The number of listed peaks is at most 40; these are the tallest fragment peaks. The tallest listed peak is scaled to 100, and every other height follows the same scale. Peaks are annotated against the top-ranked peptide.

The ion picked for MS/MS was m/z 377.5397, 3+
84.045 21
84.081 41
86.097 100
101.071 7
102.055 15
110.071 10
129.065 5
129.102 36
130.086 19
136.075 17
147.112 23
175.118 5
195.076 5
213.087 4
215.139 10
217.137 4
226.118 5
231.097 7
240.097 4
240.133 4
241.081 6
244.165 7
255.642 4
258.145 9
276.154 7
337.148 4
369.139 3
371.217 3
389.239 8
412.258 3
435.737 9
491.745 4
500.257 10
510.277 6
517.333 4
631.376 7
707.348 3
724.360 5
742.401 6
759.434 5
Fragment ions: 147.11 = y1, 276.15 = y2, 389.24 = y3, 517.33 = y4, 631.38 = y5, 759.43 = y6, 129.10 = y1-H2O, 130.09 = y1-NH3, 258.15 = y2-H2O, 742.40 = y6-NH3, 371.22 = y6-H2O²⁺, 435.74 = y7-H2O²⁺, 500.26 = y8-H2O²⁺, 724.36 = b6-H2O, 215.14 = a2, 84.05 = immonium E-H2O, 84.08 = immonium K-NH3, 86.10 = immonium L/I, 101.07 = immonium Q, 102.06 = immonium E
Sequence: IEEQNKLEK (confident, 99%)
Mods: none
Formula: C48H83N13O18
Theoretical neutral mass: 1129.5979 Da
Mass error: -0.6 ppm
Bond coverage: 6 of 8
Protein's organism: Mytilus edulis
Precursor neutral mass: 1129.597 Da
Residues whose order the peaks leave open: I1-E3

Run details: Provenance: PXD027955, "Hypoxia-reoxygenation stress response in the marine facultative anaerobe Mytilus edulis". Taxon: Mytilus edulis. Digest: trypsin. The data come from Q Exactive.